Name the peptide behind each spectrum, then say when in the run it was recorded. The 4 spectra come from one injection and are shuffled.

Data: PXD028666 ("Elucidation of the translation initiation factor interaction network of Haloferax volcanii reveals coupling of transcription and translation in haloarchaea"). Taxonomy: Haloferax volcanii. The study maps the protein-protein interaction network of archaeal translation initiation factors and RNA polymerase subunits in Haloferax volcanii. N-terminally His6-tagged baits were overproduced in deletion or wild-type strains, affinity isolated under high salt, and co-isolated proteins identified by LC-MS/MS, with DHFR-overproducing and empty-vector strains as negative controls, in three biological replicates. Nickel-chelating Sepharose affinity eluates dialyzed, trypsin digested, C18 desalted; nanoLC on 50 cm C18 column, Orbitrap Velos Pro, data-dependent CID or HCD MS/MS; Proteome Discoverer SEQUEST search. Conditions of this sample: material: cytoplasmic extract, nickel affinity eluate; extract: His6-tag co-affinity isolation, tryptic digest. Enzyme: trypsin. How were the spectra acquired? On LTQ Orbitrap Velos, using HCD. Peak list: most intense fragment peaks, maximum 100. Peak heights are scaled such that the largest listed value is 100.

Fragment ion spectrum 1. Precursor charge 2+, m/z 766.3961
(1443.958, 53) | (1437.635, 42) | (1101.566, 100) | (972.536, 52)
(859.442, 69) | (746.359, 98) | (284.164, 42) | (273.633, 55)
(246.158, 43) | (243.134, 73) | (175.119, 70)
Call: TSLEELIEELEAR [almost certain]
Marked peaks: y1 = 175.119, int(LE) = 243.134, y2 = 246.158, b3-H2O = 284.164, y6 = 746.359, y7 = 859.442, y8 = 972.536, y9 = 1101.566
tR = 43.3 min

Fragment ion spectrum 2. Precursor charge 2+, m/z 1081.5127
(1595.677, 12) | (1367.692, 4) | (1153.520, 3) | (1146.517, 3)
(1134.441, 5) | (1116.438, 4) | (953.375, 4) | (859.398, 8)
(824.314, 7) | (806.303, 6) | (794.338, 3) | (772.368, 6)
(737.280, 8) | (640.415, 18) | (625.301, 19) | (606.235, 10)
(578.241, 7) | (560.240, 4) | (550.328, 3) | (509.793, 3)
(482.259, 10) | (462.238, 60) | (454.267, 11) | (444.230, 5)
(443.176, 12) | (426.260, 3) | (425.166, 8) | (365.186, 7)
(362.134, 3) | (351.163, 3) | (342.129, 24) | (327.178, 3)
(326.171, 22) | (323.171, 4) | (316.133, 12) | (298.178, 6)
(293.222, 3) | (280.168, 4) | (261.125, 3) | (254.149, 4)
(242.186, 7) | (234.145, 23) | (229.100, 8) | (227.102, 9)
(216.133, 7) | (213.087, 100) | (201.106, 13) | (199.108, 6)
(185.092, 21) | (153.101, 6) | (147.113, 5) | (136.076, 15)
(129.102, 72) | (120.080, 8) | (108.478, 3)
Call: LKPDIPEDTYMSFYPMSK [almost certain]
Marked peaks: immonium F = 120.080, y1-H2O = 129.102, immonium Y = 136.076, y1 = 147.113, y2-H2O = 216.133, y2 = 234.145, b2 = 242.186, int(PMS) = 316.133, int(PDI) = 326.171, int(PED) = 342.129, y3 = 365.186, int(PEDT) = 443.176, y4-H2O = 444.230, b4 = 454.267, y4 = 462.238, b5-NH3 = 550.328, y5 = 625.301, int(PEDTYM) = 737.280, y6 = 772.368, y7 = 859.398, y9 = 1153.520, y13 = 1595.677
tR = 34.8 min

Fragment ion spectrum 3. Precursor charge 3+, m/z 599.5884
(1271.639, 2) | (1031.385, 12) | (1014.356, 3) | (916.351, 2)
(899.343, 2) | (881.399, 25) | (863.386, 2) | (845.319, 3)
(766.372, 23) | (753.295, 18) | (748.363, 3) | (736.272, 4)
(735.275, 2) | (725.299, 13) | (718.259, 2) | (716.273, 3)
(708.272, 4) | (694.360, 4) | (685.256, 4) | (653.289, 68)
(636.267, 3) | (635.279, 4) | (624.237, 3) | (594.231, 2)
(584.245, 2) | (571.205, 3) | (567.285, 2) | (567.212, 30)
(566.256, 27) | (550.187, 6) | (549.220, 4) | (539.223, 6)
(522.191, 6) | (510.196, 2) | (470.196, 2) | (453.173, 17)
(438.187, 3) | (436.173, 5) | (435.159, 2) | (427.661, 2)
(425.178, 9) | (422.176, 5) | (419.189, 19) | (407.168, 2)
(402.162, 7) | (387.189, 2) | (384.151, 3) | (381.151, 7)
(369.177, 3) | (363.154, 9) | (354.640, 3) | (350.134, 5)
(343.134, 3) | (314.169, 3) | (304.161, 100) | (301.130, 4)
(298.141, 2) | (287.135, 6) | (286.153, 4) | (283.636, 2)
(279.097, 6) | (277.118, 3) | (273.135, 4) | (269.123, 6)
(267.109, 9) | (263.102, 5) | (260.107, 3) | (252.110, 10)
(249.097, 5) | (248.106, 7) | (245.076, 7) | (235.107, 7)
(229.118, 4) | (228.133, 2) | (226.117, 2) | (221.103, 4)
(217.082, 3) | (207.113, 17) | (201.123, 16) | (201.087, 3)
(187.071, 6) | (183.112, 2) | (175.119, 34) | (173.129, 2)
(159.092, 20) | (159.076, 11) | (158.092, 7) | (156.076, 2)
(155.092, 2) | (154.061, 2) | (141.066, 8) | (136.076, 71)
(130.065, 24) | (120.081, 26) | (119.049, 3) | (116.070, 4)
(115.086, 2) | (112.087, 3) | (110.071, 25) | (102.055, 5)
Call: GEEHNWYDLSFDER [almost certain]
Marked peaks: immonium E = 102.055, immonium H = 110.071, immonium R-NH3 = 112.087, immonium F = 120.081, immonium Y = 136.076, y1-NH3 = 158.092, a2 = 159.076, immonium W = 159.092, int(LS-CO) = 173.129, y1 = 175.119, int(LS-H2O) = 183.112, b2 = 187.071, int(LS) = 201.123, int(SF-CO) = 207.113, int(DE-CO) = 217.082, int(DL) = 229.118, int(SF) = 235.107, int(DE) = 245.076, int(EH-H2O) = 249.097, int(HN) = 252.110, int(FD) = 263.102, int(EH) = 267.109, int(NW-CO) = 273.135, int(YD) = 279.097, y4++ = 283.636, y2-H2O = 286.153, y2-NH3 = 287.135, int(NW) = 301.130, y2 = 304.161, int(SFD) = 350.134, int(EHN) = 381.151, y3-NH3 = 402.162, y3 = 419.189, a4 = 425.178, b4-H2O = 435.159, int(HNW) = 438.187, b4 = 453.173, int(EEHN) = 510.196, a5 = 539.223, b5-NH3 = 550.187, y4 = 566.256, b5 = 567.212, y5-H2O = 635.279, y5-NH3 = 636.267, y5 = 653.289, a6 = 725.299, b6-NH3 = 736.272, y6-H2O = 748.363, b6 = 753.295, y6 = 766.372, y7-H2O = 863.386, y7 = 881.399, b7 = 916.351, b8-NH3 = 1014.356, b8 = 1031.385
tR = 31.9 min

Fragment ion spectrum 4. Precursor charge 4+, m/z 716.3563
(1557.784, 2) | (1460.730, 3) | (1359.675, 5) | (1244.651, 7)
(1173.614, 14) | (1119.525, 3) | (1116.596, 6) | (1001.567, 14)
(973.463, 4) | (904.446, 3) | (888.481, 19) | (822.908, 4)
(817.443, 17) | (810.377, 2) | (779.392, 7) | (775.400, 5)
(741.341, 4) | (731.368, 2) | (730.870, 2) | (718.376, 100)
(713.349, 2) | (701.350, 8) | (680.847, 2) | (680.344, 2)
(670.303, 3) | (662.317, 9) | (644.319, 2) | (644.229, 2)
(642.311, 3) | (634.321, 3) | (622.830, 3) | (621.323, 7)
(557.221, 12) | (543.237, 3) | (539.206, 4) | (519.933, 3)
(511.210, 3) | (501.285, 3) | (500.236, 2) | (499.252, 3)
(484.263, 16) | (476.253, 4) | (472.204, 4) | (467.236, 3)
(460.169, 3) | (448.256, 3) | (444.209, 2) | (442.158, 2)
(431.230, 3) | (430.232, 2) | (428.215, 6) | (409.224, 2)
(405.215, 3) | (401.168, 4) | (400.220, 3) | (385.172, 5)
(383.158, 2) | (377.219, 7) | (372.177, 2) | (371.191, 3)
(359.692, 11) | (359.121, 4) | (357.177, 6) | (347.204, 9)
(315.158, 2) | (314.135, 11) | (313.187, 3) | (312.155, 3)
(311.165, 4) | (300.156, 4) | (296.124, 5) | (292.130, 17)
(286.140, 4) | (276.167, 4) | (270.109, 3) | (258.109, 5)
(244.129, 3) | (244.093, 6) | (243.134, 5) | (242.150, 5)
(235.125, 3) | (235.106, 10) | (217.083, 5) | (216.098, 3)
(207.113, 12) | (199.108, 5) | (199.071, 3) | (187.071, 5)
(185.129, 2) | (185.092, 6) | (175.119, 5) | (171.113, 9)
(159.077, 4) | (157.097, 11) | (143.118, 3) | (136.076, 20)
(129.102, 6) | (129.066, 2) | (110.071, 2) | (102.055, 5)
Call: YAGLAGELESAGVSPTDAGDLAVPHHATR [almost certain]
Marked peaks: immonium E = 102.055, immonium H = 110.071, int(AG) = 129.066, int(GV-CO) = 129.102, immonium Y = 136.076, int(GL-CO) = 143.118, int(GV) = 157.097, int(SA) = 159.077, int(GL) = 171.113, y1 = 175.119, int(SP) = 185.092, int(LA) = 185.129, int(GE) = 187.071, int(ES-H2O) = 199.071, int(PT) = 199.108, a2 = 207.113, int(SAG) = 216.098, int(ES) = 217.083, b2 = 235.106, int(AGL) = 242.150, int(EL) = 243.134, int(DAG) = 244.093, int(GVS) = 244.129, int(AGE) = 258.109, y2 = 276.167, int(SPT) = 286.140, b3 = 292.130, int(PTD-H2O) = 296.124, int(GEL) = 300.156, y5++ = 311.165, int(AGLA) = 313.187, int(PTD) = 314.135, y3 = 347.204, int(AGDL) = 357.177, int(DAGD) = 359.121, y6++ = 359.692, int(LAGE) = 371.191, int(ELE) = 372.177, a4 = 377.219, int(PTDA) = 385.172, y7-H2O++ = 400.220, int(SPTD) = 401.168, b4 = 405.215, y7++ = 409.224, a5 = 448.256, y4-NH3 = 467.236, b5 = 476.253, y4 = 484.263, y9++ = 501.285, y15+++ = 519.933, int(PTDAGD) = 557.221, y5 = 621.323, y12++ = 622.830, a7 = 634.321, b7 = 662.317, y13++ = 680.344, y13++ isotope = 680.847, y6-NH3 = 701.350, y6 = 718.376, y14++ = 730.870, y14++ isotope = 731.368, b8 = 775.400, y15++ = 779.392, y7 = 817.443, y16++ = 822.908, y8 = 888.481, b9 = 904.446, b10-H2O = 973.463, y9 = 1001.567, y10 = 1116.596, b12 = 1119.525, y11 = 1173.614, y12 = 1244.651, y13 = 1359.675, y14 = 1460.730, y15 = 1557.784
tR = 31.8 min